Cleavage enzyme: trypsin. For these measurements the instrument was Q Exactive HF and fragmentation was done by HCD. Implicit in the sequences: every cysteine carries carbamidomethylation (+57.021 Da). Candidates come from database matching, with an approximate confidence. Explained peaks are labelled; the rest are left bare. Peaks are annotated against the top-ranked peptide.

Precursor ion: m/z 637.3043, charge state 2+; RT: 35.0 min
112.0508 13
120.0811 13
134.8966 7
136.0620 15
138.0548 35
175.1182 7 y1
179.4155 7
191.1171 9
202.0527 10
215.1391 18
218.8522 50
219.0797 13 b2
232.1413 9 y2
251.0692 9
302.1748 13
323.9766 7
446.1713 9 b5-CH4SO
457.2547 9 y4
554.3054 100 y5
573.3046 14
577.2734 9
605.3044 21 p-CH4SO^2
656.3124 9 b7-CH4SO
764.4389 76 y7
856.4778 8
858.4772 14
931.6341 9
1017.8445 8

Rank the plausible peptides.
AM[Oxidation]GSM[Oxidation]PLPPQGR
Assignment confidence: almost certain

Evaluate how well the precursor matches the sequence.
The calculated m/z comes out at 637.3050, for an error of -1.1 ppm.